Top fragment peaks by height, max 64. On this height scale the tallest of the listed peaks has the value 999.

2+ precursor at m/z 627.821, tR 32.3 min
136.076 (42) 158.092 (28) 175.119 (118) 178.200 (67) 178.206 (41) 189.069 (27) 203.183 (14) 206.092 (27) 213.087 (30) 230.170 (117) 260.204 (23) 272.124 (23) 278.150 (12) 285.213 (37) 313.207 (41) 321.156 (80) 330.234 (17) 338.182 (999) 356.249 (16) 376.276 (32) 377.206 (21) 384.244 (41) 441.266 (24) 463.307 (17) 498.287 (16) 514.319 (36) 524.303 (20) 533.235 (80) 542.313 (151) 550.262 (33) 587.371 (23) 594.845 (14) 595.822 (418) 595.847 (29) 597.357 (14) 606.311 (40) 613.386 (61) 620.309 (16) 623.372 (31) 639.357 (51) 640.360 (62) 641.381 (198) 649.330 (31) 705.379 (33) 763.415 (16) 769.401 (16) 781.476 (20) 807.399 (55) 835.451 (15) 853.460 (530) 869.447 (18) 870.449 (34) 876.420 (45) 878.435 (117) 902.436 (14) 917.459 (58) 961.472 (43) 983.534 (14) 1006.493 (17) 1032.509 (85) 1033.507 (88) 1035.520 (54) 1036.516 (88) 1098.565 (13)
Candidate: [+229.1629]-M[+15.9949]AGTVPDYR, high
Modifications: a TMT 6/10/11-plex tag on the N-terminus and oxidation on M1
Formula: C51[13C]4H88N13[15N]O17S
Monoisotopic mass: 1253.6277 Da
Species: Mus musculus
Order taken from the database: G3-T4, P6-D7
Annotated peaks:
| m/z | ion |
|---|---|
| 136.08 | imm. Y |
| 158.09 | y1-NH3 |
| 175.12 | y1 |
| 230.17 | cleaved tag |
| 321.16 | y2-NH3 |
| 338.18 | y2 |
| 377.21 | b1 |
| 384.24 | b2-CH4SO |
| 441.27 | b3-CH4SO |
| 533.24 | y4-NH3 |
| 542.31 | b4-CH4SO |
| 550.26 | y4 |
| 595.82 | prec-CH4SO^2 |
| 606.31 | b4 |
| 641.38 | b5-CH4SO |
| 649.33 | y5 |
| 705.38 | b5 |
| 807.40 | y7 |
| 853.46 | b7-CH4SO |
| 878.44 | y8 |
| 917.46 | b7 |

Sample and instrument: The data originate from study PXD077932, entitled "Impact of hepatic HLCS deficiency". Source organism: Mus musculus. Sample details: run type: fraction series; material: liver; genotype: Hlcs floxed; time: 24 h fasted; tmt mix: eGFP-injected control and iCre-injected Hlcs liver knockout; fraction: 12. The proteins were cleaved with trypsin. The instrument in this experiment was Orbitrap Fusion Lumos; ions were fragmented by HCD.